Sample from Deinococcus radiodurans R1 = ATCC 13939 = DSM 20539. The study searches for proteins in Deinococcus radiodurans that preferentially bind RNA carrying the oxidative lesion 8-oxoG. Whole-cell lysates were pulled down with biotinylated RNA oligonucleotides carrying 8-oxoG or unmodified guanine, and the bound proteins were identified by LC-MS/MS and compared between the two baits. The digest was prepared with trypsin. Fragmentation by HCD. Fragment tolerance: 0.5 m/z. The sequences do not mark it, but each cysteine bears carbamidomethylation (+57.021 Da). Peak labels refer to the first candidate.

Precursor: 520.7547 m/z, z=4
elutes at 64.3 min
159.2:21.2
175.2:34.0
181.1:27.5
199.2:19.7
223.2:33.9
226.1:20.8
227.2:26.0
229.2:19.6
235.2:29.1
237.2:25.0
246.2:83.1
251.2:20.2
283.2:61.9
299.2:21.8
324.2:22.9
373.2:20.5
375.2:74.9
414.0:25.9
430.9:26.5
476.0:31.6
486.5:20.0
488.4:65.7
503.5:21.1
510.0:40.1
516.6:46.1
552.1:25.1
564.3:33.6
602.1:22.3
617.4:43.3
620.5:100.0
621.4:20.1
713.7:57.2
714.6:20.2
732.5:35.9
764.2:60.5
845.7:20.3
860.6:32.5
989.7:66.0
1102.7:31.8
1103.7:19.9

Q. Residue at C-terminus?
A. It is arginine (R).

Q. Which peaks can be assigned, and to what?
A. y1 (175.2), b2-H2O (226.1), b2-NH3 (227.2), y2-NH3 (229.2), y2 (246.2), b3-H2O (373.2), y3 (375.2), y10^3 (414.0), y7^2 (430.9), y12^3 (476.0), y8-H2O^2 (486.5), y4 (488.4), y13^3 (510.0), parent-H2O^4 (516.6), y9^2 (552.1), y14^3 (564.3), b10-H2O^2 (602.1), y5 (617.4), y10^2 (620.5), y12^2 (713.7), y6 (732.5), y13^2 (764.2), y14^2 (845.7), y7 (860.6), y8 (989.7), y9 (1102.7), y9 iso1 (1103.7)

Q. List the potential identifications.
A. QDFYTSVHIEKDEIEAR
Confidence: secure
Could also be: n/a

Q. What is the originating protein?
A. DNA-directed RNA polymerase subunit beta (rpoB, Q9RVV9), residues 736 to 752.